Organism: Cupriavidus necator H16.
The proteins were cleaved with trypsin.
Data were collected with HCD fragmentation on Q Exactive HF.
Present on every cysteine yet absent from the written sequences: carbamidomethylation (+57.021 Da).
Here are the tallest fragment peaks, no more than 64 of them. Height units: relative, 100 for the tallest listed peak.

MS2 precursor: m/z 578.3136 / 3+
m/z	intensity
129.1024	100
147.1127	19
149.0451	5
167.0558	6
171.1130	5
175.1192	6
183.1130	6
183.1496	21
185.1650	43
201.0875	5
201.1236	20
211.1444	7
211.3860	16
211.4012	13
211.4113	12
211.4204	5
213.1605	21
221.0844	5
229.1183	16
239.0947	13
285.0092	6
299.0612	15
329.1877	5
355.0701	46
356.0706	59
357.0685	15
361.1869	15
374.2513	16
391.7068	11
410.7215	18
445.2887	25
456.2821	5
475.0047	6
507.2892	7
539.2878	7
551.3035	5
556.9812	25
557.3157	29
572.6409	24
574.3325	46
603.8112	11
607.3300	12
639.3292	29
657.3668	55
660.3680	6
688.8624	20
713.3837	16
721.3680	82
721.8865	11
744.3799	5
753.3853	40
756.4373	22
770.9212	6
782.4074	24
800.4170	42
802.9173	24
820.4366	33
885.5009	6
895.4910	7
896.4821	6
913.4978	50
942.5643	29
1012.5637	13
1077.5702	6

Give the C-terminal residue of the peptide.
K, lysine.

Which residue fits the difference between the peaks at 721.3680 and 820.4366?
A difference of 99.0686 is observed; it matches valine (V), residue mass 99.0684.

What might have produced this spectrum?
{"KVEVAEGSLVM[+15.9949]EAARK": "99%"}

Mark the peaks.
m/z 129.1024: y1-H2O
m/z 721.3680: y6
m/z 657.3668: y6-CH4SO
m/z 913.4978: b9
m/z 574.3325: y5
m/z 185.1650: int(LV-CO)
m/z 800.4170: b8
m/z 753.3853: y14++
m/z 820.4366: y7
m/z 639.3292: y12++
m/z 557.3157: parent-CH4SO+++ isotope
m/z 445.2887: y4
m/z 556.9812: parent-CH4SO+++
m/z 572.6409: parent-NH3+++
m/z 782.4074: b8-H2O
m/z 802.9173: y15++
m/z 756.4373: y7-CH4SO
m/z 213.1605: int(LV)
m/z 201.1236: int(SL)
m/z 688.8624: y13++
m/z 147.1127: y1
m/z 410.7215: y7++
m/z 713.3837: b7
m/z 229.1183: int(VE)
m/z 374.2513: y3
m/z 361.1869: y6++
m/z 1012.5637: b10
m/z 607.3300: y12-CH4SO++
m/z 391.7068: b8-H2O++
m/z 603.8112: y11++
m/z 539.2878: y10++
m/z 507.2892: y10-CH4SO++
m/z 211.1444: b2-NH3
m/z 895.4910: b9-H2O
m/z 770.9212: y15-CH4SO++
m/z 1077.5702: y10
m/z 885.5009: a9
m/z 183.1130: int(SL-H2O)
m/z 456.2821: b4
m/z 201.0875: int(AE)
m/z 329.1877: y6-CH4SO++
m/z 744.3799: y14-H2O++
m/z 171.1130: int(VA)

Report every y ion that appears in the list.
y1, y3, y4, y5, y6, y7, y10, y11, y12, y13, y14 and y15.